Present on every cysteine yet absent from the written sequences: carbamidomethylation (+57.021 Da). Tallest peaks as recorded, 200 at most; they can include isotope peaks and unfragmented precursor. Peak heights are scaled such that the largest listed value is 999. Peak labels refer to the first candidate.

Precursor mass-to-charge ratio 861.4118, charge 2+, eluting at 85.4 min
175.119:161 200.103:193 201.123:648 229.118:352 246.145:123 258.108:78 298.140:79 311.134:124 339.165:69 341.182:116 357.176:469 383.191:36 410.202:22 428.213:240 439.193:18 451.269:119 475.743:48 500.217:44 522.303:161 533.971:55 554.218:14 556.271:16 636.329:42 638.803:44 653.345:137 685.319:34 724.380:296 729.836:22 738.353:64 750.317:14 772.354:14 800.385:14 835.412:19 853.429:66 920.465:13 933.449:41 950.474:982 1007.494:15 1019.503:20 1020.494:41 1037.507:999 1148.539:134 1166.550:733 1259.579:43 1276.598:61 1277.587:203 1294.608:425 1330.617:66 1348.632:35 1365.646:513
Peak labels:
175.119: y1
451.269: y3
522.303: y4
653.345: y5
724.380: y6
853.429: y7
950.474: y8
475.743: y8(2+)
1037.507: y9
1166.550: y10
1294.608: y11
1365.646: y12
229.118: b2
357.176: b3
428.213: b4
556.271: b5
685.319: b6
835.412: y7-H2O
933.449: y8-NH3
1019.503: y9-H2O
1148.539: y10-H2O
1276.598: y11-H2O
1277.587: y11-NH3
638.803: y11-H2O(2+)
738.353: y13-H2O(2+)
339.165: b3-H2O
410.202: b4-H2O
201.123: a2
200.103: int. QA
258.108: int. QE
298.140: int. PEA
500.217: int. PEAMA
Peptide: DLQAQESPEAMAYLR
Estimated confidence: 99%
Chemical formula: C73H116N20O26S; Calculated mass: 1720.8090 Da; Matched intensity: 90%; Backbone bonds with an ion: 12 of 14; Protein: Apolipoprotein B-100 (LOC106571178, A0A1S3M854); Precursor neutral mass: 1720.809 Da

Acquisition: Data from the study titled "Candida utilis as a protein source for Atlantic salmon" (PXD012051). Derived from Salmo salar. The proteins had been digested by trypsin. The mass spectrometer used for acquisition was Q Exactive.